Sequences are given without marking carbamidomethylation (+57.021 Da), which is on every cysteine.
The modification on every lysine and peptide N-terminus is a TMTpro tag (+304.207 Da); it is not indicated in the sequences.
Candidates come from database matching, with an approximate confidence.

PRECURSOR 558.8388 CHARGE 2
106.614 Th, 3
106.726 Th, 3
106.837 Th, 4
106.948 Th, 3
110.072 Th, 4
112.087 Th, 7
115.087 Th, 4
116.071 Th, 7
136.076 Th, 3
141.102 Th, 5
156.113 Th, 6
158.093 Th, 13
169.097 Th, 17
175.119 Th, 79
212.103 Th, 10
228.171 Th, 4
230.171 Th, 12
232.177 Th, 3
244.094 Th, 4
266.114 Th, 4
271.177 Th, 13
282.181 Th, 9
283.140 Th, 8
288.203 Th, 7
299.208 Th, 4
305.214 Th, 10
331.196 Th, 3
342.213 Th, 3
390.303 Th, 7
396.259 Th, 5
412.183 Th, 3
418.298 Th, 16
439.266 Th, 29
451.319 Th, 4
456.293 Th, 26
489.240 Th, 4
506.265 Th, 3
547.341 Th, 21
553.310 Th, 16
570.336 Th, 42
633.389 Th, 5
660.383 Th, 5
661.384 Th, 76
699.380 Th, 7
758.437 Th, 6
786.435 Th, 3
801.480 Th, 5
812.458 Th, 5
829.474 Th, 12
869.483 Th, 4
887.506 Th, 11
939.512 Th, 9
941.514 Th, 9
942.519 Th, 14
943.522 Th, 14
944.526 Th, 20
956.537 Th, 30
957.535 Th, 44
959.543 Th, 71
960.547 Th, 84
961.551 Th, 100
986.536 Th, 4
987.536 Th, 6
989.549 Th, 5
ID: LENPALR
Reliability: high, 99%
Runners-up: none
PTMs: only the fixed ones
Elemental formula: C43[13C]7H86N12[15N]2O14
Theoretical neutral mass: 1115.6623 Da
Mass error: +0.6 ppm
Intensity explained: 43%
Backbone bonds with an ion: 6 of 6
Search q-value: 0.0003
Explained peaks: 112.087 [R-NH3 immonium], 158.093 [y1-NH3], 175.119 [y1], 271.177 [y2-NH3], 282.181 [internal PAL], 283.140 [internal NPA], 288.203 [y2], 305.214 [tag ion], 342.213 [y3-NH3], 390.303 [a1], 412.183 [internal ENPA], 418.298 [b1], 439.266 [y4-NH3], 456.293 [y4], 547.341 [b2], 553.310 [y5-NH3], 570.336 [y5], 633.389 [a3], 661.384 [b3], 699.380 [y6], 758.437 [b4], 801.480 [a5], 829.474 [b5]

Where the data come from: Taxonomy: Arabidopsis thaliana. Proteins were proteolysed with trypsin. Instrument used: Q Exactive HF. Fragmentation used: HCD.